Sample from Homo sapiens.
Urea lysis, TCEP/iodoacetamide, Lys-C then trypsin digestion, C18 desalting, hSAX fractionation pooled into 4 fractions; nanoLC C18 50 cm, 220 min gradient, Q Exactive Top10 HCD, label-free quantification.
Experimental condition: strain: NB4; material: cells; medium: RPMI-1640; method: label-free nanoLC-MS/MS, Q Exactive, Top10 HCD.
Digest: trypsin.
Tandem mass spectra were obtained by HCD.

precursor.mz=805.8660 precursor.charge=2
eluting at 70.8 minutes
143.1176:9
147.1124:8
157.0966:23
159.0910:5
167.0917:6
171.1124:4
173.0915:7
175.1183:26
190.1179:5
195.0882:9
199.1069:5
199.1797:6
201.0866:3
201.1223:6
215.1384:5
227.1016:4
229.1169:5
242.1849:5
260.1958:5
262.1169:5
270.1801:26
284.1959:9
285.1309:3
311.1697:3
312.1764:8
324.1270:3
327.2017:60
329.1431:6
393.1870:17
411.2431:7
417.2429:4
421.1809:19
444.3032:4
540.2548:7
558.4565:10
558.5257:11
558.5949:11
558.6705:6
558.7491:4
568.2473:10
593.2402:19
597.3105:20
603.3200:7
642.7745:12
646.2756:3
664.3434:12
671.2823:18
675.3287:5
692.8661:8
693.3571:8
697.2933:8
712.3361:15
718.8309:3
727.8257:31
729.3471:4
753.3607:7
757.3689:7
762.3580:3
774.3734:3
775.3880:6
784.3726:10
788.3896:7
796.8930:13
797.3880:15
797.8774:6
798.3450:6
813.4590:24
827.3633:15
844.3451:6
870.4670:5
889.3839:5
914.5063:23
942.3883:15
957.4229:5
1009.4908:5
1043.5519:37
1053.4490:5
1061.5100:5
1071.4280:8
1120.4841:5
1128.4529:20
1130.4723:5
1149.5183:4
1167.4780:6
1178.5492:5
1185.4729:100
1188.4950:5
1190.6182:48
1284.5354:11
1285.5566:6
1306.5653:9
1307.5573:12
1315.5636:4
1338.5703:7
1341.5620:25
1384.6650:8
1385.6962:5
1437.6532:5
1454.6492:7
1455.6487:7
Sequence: (carb)-ILGVGGEDDDGEVHR (0.90)
PTMs: carbamylation on the N-terminus
Chemical formula: C65H103N21O27
Monoisotopic mass: 1609.7332 Da
Precursor mass error: -9.8 ppm
Matched intensity: 46%
Cleavages seen: 13 of 14
Species: Homo sapiens
Observed mass: 1609.717 Da
Assigned peaks:
175.1183  y1 +R
312.1764  y2 +H
411.2431  y3 +V
597.3105  y5 +GE
712.3361  y6 +D
827.3633  y7 +D
942.3883  y8 +D
1071.4280  y9 +E
1128.4529  y10 +G
1185.4729  y11 +G
593.2402  y11++
1284.5354  y12 +V
642.7745  y12++
1341.5620  y13 +G
671.2823  y13++
1454.6492  y14 +L
727.8257  y14++
157.0966  b1 +(carb)-I
270.1801  b2 +L
327.2017  b3 +G
1053.4490  b11-H2O
242.1849  a2
143.1176  int. LG-CO
171.1124  int. LG
201.1223  int. EV-CO
229.1169  int. EV
1455.6487  y14 iso1